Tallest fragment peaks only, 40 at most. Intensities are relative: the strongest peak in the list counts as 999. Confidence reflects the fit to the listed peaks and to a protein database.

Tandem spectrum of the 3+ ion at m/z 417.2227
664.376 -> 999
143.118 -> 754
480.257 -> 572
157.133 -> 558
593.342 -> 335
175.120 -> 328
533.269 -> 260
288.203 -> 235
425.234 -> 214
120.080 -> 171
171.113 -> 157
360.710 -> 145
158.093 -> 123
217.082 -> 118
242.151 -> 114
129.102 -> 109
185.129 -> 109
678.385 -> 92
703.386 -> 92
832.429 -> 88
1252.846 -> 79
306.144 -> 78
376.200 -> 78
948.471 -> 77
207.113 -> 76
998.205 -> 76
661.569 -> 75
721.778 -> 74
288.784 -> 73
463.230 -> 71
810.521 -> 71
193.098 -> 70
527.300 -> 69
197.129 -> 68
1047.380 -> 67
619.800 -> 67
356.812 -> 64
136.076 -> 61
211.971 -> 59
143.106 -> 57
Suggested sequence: ALTDEFRELR
How sure: confident, 99%
Calculated mass: 1248.6463 Da | Backbone bonds with an ion: 5 of 9 | Protein: Acyl-CoA (8-3)-desaturase (Fads1, Q920L1) | Protein's organism: Mus musculus | Precursor neutral mass: 1248.646 Da | Order taken from the database: A1-L2, T3-D4, F6-E8
Peak assignments: immonium F at 120.080, a2 at 157.133, y1-17 at 158.093, y1 at 175.120, b2 at 185.129, y2 at 288.203, y5^2 at 360.710, y6^2 at 425.234, y8^2 at 533.269, y5-17 at 703.386, y6-17 at 832.429
Probably co-isolated: GIAISFAR, 2+, precursor 417.74. Ions: b2 at 171.113, b3 at 242.151, y4 at 480.257, y5 at 593.342, y6 at 664.376

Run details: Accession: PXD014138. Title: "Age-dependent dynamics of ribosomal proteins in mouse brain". Sample species: Mus musculus. The digesting enzyme was trypsin. Instrument of acquisition: Orbitrap Fusion.